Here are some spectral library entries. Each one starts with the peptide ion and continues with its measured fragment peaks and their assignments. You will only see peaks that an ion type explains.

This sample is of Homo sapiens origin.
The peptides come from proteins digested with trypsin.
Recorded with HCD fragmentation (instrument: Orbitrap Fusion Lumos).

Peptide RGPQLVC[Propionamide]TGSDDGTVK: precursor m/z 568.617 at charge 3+
147.112 / 9 [y1]
159.076 / 8 [TG internal]
201.123 / 3 [TV internal]
220.124 / 8 [b4 2+]
276.666 / 13 [b5 2+]
326.201 / 3 [b6 2+]
404.250 / 9 [y4]
431.201 / 3 [y9-H2O 2+]
439.241 / 51 [b4]
519.276 / 10 [y5]
524.330 / 15 [a5]
527.228 / 8 [y10 2+]
552.325 / 100 [b5]
623.399 / 21 [a6]
634.304 / 9 [y6]
651.393 / 77 [b6]
721.335 / 15 [y7]
760.349 / 4 [y8-H2O]
778.357 / 55 [y8]
797.445 / 5 [a7]
825.437 / 12 [b7]
861.395 / 7 [y9-H2O]
879.405 / 51 [y9]
1035.441 / 9 [y10-H2O]
1053.451 / 66 [y10]
1152.517 / 5 [y11]
How sure: strong, 90%